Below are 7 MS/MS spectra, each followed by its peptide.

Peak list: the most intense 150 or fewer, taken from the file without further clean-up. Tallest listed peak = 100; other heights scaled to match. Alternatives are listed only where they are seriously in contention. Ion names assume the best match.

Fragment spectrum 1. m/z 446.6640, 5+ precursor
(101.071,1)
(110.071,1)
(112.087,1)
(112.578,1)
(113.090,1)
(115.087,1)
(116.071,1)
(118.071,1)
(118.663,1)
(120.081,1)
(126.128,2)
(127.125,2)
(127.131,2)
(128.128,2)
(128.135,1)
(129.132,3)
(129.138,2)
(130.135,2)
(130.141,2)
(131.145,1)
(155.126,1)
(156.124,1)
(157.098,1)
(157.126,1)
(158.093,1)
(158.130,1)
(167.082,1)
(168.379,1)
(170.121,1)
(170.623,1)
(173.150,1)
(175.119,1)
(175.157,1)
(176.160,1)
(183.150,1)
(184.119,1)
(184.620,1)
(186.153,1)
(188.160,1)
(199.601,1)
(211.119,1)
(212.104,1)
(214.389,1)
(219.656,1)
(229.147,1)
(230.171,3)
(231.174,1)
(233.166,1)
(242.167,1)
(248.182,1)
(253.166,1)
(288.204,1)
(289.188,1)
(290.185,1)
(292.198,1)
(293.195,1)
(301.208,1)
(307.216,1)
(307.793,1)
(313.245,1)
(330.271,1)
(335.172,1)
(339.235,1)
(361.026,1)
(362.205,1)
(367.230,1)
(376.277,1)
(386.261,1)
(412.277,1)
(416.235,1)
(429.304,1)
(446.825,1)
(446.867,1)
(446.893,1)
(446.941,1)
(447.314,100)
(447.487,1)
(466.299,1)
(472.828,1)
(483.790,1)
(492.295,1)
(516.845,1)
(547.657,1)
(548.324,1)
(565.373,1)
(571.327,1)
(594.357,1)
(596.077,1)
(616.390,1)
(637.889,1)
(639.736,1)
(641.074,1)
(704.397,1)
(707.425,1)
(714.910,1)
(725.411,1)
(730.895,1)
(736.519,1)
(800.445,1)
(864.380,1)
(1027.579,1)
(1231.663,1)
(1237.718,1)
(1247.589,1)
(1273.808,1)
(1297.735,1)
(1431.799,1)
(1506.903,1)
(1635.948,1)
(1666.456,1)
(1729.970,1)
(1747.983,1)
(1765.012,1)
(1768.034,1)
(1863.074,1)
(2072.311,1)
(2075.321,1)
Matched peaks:
- 175.119: y1
- 288.204: y2
- 492.295: y4
- 800.445: y7
- 1027.579: y9
- 1237.718: y11
- 1506.903: y13
- 1635.948: y14
- 1863.074: y16
- 367.230: b1
- 184.119: b1(2+)
- 466.299: b2
- 594.357: b3
- 362.205: b4(2+)
- 547.657: b12(3+)
- 158.093: y1-17
- 339.235: a1
- 101.071: imm Q
- 110.071: imm H
- 112.087: imm R-17
- 120.081: imm F
- 230.171: intact tag
- 126.128: reporter
- 127.125: reporter
- 127.131: reporter
- 128.128: reporter
- 128.135: reporter
- 129.132: reporter
- 129.138: reporter
- 130.135: reporter
- 130.141: reporter
- 131.145: reporter
- 113.090: imm R-17 M+1
- 184.620: b1(2+) M+1
- 231.174: intact tag M+1
Sequences that fit: {"(+229.16)-HVQELRPIARPNPGFLR": "99%"}

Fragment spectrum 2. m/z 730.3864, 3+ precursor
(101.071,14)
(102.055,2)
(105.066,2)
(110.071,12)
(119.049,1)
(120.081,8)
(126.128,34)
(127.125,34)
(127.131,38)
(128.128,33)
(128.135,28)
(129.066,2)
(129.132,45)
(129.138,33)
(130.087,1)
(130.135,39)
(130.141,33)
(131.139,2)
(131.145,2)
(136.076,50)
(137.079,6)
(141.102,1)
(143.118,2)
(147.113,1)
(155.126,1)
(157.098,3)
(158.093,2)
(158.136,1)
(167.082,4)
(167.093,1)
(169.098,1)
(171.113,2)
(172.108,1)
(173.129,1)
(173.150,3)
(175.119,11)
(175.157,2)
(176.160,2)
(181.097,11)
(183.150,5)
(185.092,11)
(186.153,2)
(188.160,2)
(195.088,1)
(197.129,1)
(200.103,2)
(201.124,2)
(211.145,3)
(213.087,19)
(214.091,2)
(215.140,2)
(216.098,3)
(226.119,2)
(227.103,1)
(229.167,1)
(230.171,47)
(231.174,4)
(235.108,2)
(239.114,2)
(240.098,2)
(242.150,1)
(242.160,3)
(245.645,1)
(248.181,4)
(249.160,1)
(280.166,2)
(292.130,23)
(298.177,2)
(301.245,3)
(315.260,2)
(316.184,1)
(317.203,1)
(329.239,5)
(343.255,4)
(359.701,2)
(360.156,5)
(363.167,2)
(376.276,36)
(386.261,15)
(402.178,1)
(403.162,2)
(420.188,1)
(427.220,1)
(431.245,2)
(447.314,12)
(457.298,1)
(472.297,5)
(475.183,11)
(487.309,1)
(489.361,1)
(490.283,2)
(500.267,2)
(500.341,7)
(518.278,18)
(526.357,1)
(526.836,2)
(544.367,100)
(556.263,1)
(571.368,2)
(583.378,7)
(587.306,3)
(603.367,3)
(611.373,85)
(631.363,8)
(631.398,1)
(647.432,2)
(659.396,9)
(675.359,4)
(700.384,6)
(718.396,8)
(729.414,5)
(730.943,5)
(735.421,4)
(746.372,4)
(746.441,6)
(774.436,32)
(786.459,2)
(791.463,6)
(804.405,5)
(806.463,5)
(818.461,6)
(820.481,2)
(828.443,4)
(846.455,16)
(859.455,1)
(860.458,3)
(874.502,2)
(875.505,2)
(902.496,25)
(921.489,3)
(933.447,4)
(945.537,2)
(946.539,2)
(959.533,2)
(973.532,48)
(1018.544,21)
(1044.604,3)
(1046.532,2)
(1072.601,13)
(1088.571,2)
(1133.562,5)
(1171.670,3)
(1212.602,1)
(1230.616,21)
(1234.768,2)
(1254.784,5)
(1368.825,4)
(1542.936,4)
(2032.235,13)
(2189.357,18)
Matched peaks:
- 175.119: y1
- 675.359: y5
- 804.405: y6
- 933.447: y7
- 1046.532: y8
- 1133.562: y9
- 1230.616: y10
- 317.203: b1
- 431.245: b2
- 518.278: b3
- 631.363: b4
- 718.396: b5
- 846.455: b6
- 959.533: b7
- 158.093: y1-17
- 1212.602: y10-18
- 500.267: b3-18
- 700.384: b5-18
- 828.443: b6-18
- 490.283: a3
- 603.367: a4
- 818.461: a6
- 101.071: imm Q
- 102.055: imm E
- 230.171: intact tag
- 126.128: reporter
- 127.125: reporter
- 127.131: reporter
- 128.128: reporter
- 128.135: reporter
- 129.132: reporter
- 129.138: reporter
- 130.135: reporter
- 130.141: reporter
- 131.139: reporter
- 131.145: reporter
- 231.174: intact tag M+1
Sequences that fit: {"(+229.16)-SNSISQIPSLEEMQQLR": "90%"}

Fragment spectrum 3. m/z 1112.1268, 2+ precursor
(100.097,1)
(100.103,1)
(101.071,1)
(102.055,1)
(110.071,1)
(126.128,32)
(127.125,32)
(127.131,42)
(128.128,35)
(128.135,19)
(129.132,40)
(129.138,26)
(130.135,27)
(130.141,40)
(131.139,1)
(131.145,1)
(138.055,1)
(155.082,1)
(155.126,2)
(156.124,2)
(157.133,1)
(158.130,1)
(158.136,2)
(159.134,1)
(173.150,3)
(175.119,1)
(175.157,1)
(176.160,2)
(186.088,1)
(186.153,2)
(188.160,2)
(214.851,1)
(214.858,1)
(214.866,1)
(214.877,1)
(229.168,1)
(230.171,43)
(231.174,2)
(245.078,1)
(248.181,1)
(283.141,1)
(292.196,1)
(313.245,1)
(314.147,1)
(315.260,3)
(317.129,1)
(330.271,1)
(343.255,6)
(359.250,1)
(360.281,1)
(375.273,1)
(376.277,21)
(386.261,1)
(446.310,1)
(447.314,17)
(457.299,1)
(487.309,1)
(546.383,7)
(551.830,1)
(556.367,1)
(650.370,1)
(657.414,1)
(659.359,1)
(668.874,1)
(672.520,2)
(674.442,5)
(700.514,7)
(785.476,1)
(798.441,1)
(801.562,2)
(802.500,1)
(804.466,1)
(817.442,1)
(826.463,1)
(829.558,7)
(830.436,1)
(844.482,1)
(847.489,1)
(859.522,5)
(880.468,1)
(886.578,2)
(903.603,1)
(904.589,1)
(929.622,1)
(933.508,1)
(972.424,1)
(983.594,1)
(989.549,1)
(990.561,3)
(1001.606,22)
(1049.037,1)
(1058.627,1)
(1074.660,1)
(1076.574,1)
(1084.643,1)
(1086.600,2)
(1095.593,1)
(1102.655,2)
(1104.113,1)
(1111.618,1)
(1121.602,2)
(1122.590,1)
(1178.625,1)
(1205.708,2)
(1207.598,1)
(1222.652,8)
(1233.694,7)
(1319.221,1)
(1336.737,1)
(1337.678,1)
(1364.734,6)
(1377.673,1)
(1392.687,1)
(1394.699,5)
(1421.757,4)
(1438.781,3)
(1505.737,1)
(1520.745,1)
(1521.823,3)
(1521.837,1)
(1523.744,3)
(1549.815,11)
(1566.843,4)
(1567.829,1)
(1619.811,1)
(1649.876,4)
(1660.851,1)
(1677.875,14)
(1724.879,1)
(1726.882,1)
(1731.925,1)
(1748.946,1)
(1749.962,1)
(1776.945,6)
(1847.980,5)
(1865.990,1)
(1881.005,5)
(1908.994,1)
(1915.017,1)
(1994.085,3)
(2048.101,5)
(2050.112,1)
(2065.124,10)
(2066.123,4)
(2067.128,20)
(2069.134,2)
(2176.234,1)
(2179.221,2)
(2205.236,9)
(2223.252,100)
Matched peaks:
- 376.277: y1
- 447.314: y2
- 546.383: y3
- 674.442: y4
- 802.500: y5
- 859.522: y6
- 990.561: y7
- 1121.602: y8
- 1222.652: y9
- 1337.678: y10
- 1394.699: y11
- 1523.744: y12
- 1881.005: y13
- 343.255: b1
- 700.514: b2
- 829.558: b3
- 886.578: b4
- 1001.606: b5
- 1102.655: b6
- 1233.694: b7
- 1364.734: b8
- 1421.757: b9
- 1549.815: b10
- 1677.875: b11
- 1776.945: b12
- 1847.980: b13
- 359.250: y1-17
- 657.414: y4-17
- 785.476: y5-17
- 1377.673: y11-17
- 1505.737: y12-18
- 983.594: b5-18
- 1084.643: b6-18
- 1660.851: b11-17
- 830.436: b11-18(2+)
- 880.468: b12-17(2+)
- 315.260: a1
- 672.520: a2
- 801.562: a3
- 1074.660: a6
- 1336.737: a8
- 1521.823: a10
- 1649.876: a11
- 1748.946: a12
- 2223.252: p
- 186.088: internal-GQ
- 314.147: internal-GQQ
- 317.129: internal-MGQ
- 487.309: internal-K(+229.16)E
- 659.359: internal-K(+229.16)EGD
- 101.071: imm Q
- 102.055: imm E
- 230.171: intact tag
- 126.128: reporter
- 127.125: reporter
- 127.131: reporter
- 128.128: reporter
- 128.135: reporter
- 129.132: reporter
- 129.138: reporter
- 130.135: reporter
- 130.141: reporter
- 131.139: reporter
- 131.145: reporter
- 231.174: intact tag M+1
- 1749.962: a12 M+1
Sequences that fit: {"(+229.16)-LK(+229.16)EGDTMMGQQVAK(+229.16)": "99%"}

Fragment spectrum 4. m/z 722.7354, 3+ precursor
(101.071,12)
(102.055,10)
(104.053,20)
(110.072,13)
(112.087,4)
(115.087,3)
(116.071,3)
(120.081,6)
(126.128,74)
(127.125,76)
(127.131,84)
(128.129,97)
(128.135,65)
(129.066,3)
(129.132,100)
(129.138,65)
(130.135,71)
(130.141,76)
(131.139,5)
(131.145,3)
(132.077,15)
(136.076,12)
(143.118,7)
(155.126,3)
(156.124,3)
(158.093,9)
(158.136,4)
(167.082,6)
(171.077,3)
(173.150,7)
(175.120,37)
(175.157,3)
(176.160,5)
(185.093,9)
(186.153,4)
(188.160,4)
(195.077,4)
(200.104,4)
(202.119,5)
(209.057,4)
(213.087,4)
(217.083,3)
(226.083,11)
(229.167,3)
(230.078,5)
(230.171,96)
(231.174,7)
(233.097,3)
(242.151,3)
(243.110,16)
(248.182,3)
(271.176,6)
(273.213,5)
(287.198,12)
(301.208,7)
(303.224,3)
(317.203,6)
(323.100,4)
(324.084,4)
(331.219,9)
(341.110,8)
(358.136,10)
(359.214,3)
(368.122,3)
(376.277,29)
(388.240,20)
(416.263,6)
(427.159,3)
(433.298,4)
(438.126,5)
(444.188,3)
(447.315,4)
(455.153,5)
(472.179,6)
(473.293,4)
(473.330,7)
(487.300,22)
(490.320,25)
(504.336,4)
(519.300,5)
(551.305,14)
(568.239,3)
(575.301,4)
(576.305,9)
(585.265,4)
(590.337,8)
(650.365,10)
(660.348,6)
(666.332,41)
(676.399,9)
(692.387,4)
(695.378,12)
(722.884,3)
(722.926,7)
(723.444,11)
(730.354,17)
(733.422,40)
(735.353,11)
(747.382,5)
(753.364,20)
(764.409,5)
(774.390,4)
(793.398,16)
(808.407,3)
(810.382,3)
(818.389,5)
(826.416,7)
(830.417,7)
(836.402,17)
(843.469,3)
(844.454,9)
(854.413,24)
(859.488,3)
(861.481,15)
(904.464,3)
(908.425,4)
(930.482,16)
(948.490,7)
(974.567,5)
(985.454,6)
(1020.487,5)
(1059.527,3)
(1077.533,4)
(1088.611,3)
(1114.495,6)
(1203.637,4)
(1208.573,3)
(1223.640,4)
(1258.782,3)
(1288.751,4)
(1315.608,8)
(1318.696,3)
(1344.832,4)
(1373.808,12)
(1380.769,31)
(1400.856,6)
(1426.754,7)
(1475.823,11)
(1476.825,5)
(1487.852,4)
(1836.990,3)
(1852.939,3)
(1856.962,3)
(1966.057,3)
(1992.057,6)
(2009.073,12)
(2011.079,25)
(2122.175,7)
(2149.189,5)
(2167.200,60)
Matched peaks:
- 175.120: y1
- 793.398: y6
- 908.425: y7
- 1475.823: y10
- 331.219: b1
- 519.300: b3
- 590.337: b4
- 1258.782: b8
- 1373.808: b9
- 1487.852: b10
- 158.093: y1-17
- 303.224: a1
- 101.071: imm Q
- 112.087: imm R-17
- 120.081: imm F
- 230.171: intact tag
- 126.128: reporter
- 127.125: reporter
- 127.131: reporter
- 128.129: reporter
- 128.135: reporter
- 129.132: reporter
- 129.138: reporter
- 130.135: reporter
- 130.141: reporter
- 131.139: reporter
- 131.145: reporter
- 231.174: intact tag M+1
- 1476.825: y10 M+1
Sequences that fit: {"(+229.16)-TTSATPLK(+229.16)DNTQQFR": "90%"}

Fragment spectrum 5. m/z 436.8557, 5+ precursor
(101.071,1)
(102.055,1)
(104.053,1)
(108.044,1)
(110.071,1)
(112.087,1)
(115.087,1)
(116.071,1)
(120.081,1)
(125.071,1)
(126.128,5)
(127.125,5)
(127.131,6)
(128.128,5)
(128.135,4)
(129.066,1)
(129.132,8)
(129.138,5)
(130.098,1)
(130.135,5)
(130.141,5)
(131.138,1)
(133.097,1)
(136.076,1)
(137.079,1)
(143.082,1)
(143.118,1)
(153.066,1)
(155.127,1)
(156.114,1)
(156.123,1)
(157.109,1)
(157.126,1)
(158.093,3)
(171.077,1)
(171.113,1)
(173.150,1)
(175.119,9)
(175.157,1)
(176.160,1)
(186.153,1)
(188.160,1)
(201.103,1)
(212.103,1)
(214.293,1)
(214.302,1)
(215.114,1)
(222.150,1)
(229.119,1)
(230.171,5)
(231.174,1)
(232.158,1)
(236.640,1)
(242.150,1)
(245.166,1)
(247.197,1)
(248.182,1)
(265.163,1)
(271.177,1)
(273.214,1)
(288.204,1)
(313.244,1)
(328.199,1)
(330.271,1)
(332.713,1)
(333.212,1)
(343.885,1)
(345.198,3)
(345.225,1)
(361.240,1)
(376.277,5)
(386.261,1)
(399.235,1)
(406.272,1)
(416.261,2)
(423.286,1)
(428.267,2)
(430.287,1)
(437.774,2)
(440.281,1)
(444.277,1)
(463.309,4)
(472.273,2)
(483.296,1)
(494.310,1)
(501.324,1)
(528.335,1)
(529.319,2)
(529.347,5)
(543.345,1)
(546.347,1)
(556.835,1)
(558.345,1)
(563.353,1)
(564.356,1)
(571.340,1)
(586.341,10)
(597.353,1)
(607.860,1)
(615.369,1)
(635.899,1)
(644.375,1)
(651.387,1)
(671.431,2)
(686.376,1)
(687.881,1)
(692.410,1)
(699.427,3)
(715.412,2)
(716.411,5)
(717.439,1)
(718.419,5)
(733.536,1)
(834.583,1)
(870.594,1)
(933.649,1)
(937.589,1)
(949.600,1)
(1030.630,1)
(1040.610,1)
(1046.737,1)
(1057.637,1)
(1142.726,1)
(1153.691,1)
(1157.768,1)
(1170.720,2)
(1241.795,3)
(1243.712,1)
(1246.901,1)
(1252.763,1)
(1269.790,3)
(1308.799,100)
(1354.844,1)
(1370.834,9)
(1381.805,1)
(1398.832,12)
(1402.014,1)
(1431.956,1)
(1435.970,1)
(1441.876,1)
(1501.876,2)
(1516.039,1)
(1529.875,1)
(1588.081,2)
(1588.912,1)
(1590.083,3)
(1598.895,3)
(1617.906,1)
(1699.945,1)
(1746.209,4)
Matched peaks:
- 376.277: y1
- 463.309: y2
- 232.158: y2(2+)
- 564.356: y3
- 651.387: y4
- 222.150: b2(2+)
- 1057.637: b5
- 529.319: b5(2+)
- 1170.720: b6
- 1269.790: b7
- 1398.832: b8
- 1529.875: b9
- 546.347: y3-18
- 1040.610: b5-17
- 1153.691: b6-17
- 1252.763: b7-17
- 1381.805: b8-17
- 1598.895: b10-18
- 1699.945: b11-18
- 1142.726: a6
- 1241.795: a7
- 1370.834: a8
- 1501.876: a9
- 102.055: imm E
- 104.053: imm M
- 112.087: imm R-17
- 230.171: intact tag
- 126.128: reporter
- 127.125: reporter
- 127.131: reporter
- 128.128: reporter
- 128.135: reporter
- 129.132: reporter
- 129.138: reporter
- 130.135: reporter
- 130.141: reporter
- 131.138: reporter
- 231.174: intact tag M+1
Sequences that fit: {"(+229.16)-GRPC(+57.02)K(+229.16)IVEMSTSK(+229.16)": "99%"}

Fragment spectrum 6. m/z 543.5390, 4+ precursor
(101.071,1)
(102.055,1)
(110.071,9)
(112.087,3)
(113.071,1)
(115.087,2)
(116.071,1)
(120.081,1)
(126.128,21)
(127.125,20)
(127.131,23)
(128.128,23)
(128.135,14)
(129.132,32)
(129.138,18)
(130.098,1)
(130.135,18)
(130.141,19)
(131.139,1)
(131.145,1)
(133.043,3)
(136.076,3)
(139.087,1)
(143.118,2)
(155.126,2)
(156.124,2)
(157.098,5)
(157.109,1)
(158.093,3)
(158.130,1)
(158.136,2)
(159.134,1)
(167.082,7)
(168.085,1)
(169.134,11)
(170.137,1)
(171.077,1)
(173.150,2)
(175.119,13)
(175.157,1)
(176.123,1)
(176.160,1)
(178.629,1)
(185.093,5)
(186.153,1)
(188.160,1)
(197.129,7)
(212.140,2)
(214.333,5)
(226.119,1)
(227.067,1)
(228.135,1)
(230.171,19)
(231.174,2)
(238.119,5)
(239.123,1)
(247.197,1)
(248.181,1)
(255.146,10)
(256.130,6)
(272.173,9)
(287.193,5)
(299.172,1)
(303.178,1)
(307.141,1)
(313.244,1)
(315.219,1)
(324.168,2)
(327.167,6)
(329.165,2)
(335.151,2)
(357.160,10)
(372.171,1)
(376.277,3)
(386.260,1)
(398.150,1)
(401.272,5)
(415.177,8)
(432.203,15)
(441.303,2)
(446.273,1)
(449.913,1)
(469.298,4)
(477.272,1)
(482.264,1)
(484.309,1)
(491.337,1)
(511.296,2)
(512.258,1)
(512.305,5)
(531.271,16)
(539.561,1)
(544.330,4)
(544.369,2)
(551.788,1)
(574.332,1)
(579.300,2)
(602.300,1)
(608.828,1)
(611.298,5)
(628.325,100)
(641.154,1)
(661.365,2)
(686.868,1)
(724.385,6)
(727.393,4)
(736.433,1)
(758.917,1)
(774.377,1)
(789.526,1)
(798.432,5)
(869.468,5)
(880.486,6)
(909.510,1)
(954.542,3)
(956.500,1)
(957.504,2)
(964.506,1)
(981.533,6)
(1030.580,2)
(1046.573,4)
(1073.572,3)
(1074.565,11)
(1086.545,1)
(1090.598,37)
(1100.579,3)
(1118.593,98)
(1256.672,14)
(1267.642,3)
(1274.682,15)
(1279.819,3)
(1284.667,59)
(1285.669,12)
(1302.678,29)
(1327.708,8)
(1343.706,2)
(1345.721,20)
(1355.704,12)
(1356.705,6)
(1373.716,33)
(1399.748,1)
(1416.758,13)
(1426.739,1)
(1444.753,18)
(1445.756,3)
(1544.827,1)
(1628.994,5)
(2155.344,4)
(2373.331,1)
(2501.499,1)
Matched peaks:
- 175.119: y1
- 272.173: y2
- 432.203: y3
- 531.271: y4
- 628.325: y5
- 727.393: y6
- 798.432: y7
- 869.468: y8
- 956.500: y9
- 287.193: b1
- 512.305: b3
- 724.385: b5
- 880.486: b6
- 981.533: b7
- 1118.593: b8
- 1302.678: b10
- 1373.716: b11
- 1444.753: b12
- 157.109: y1-18
- 158.093: y1-17
- 255.146: y2-17
- 415.177: y3-17
- 611.298: y5-17
- 964.506: b7-17
- 1100.579: b8-18
- 1284.667: b10-18
- 1355.704: b11-18
- 1426.739: b12-18
- 484.309: a3
- 1090.598: a8
- 1274.682: a10
- 1345.721: a11
- 1416.758: a12
- 157.098: internal-PS-28
- 167.082: internal-PS-18
- 169.134: internal-VP-28
- 185.093: internal-PS
- 197.129: internal-VP
- 226.119: internal-PQ
- 238.119: internal-PSA-18
- 256.130: internal-PSA
- 327.167: internal-PSAA
- 357.160: internal-PVC(+57.02)
- 101.071: imm Q
- 110.071: imm H
- 112.087: imm R-17
- 133.043: imm C(cam)
- 230.171: intact tag
- 126.128: reporter
- 127.125: reporter
- 127.131: reporter
- 128.128: reporter
- 128.135: reporter
- 129.132: reporter
- 129.138: reporter
- 130.135: reporter
- 130.141: reporter
- 131.139: reporter
- 131.145: reporter
- 168.085: internal-PS-18 M+1
- 170.137: internal-VP-28 M+1
- 176.123: y1 M+1
- 231.174: intact tag M+1
- 239.123: internal-PSA-18 M+1
- 1285.669: b10-18 M+1
- 1356.705: b11-18 M+1
- 1445.756: b12 M+1
Sequences that fit: {"(+229.16)-GPQPDRTHPSAAVPVC(+57.02)PR": "99%"}

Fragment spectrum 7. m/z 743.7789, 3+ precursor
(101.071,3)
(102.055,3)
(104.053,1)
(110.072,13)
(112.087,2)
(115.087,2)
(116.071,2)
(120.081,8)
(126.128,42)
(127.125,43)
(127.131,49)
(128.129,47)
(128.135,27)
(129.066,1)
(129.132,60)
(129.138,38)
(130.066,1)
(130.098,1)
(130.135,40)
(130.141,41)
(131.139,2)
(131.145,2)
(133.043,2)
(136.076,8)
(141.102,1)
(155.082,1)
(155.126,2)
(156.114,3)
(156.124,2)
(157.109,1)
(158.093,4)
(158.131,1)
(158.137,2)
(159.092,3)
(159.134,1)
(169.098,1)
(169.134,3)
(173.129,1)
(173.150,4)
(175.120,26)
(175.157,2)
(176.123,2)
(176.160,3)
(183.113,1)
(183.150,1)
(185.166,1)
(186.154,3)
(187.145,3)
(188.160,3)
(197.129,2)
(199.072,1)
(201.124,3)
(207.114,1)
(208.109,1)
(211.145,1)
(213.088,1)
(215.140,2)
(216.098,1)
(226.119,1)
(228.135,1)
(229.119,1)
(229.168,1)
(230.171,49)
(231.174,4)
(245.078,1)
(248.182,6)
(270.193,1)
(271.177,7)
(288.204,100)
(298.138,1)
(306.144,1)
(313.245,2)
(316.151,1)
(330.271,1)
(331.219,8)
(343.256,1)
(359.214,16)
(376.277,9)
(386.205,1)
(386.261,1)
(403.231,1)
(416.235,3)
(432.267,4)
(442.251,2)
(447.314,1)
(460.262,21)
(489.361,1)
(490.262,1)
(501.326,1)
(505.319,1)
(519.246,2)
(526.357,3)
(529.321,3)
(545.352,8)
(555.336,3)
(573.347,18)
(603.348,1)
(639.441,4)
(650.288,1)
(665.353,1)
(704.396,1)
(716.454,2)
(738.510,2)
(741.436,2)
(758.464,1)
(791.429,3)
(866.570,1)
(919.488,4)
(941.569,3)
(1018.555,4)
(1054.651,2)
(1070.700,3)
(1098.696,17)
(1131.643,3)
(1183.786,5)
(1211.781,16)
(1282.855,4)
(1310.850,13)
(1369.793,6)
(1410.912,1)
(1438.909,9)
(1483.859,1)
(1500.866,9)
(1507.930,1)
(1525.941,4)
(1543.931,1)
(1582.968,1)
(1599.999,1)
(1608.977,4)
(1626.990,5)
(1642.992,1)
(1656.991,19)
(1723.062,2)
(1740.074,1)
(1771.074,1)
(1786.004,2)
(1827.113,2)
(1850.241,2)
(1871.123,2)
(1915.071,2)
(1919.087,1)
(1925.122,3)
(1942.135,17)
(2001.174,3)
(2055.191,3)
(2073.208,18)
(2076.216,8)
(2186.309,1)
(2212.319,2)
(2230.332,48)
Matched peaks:
- 175.120: y1
- 288.204: y2
- 403.231: y3
- 490.262: y4
- 603.348: y5
- 704.396: y6
- 791.429: y7
- 919.488: y8
- 1018.555: y9
- 1131.643: y10
- 1656.991: y13
- 1871.123: y15
- 359.214: b1
- 460.262: b2
- 573.347: b3
- 741.436: b5
- 1098.696: b6
- 1211.781: b7
- 1310.850: b8
- 1438.909: b9
- 1525.941: b10
- 1626.990: b11
- 1740.074: b12
- 1827.113: b13
- 1942.135: b14
- 157.109: y1-18
- 158.093: y1-17
- 270.193: y2-18
- 271.177: y2-17
- 386.205: y3-17
- 442.251: b2-18
- 555.336: b3-18
- 1507.930: b10-18
- 1608.977: b11-18
- 1925.122: b14-17
- 331.219: a1
- 432.267: a2
- 545.352: a3
- 1070.700: a6
- 1183.786: a7
- 1282.855: a8
- 1410.912: a9
- 141.102: internal-PA-28
- 169.098: internal-PA
- 173.129: internal-LS-28
- 183.113: internal-LS-18
- 183.150: internal-IP-28
- 187.145: internal-TI-28
- 197.129: internal-TI-18
- 201.124: internal-LS
- 211.145: internal-IP
- 215.140: internal-TI
- 216.098: internal-QS
- 228.135: internal-VQ
- 229.119: internal-DL
- 316.151: internal-LSD
- 526.357: internal-PAK(+229.16)
- 639.441: internal-IPAK(+229.16)
- 738.510: internal-PAK(+229.16)LV
- 866.570: internal-PAK(+229.16)LVQ
- 101.071: imm Q
- 102.055: imm E
- 112.087: imm R-17
- 230.171: intact tag
- 126.128: reporter
- 127.125: reporter
- 127.131: reporter
- 128.129: reporter
- 128.135: reporter
- 129.132: reporter
- 129.138: reporter
- 130.135: reporter
- 130.141: reporter
- 131.139: reporter
- 131.145: reporter
- 176.123: y1 M+1
- 231.174: intact tag M+1
Sequences that fit: {"(+229.16)-ETIPAK(+229.16)LVQSTLSDLR": "99%"}

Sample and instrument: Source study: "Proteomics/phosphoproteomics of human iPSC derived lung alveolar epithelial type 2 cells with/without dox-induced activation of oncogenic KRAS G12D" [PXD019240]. The sample was prepared from Homo sapiens. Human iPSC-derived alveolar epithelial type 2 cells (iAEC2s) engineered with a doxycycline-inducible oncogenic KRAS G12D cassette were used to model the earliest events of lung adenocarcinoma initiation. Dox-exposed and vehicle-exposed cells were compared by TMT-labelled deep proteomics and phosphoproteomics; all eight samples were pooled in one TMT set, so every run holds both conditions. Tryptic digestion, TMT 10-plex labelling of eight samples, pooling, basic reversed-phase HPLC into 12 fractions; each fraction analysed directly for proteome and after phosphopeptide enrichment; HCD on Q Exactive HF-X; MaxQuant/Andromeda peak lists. Protease used: trypsin. Spectra from Q Exactive HF-X. Fragments with a clear isotope pattern were recalculated as singly charged ions.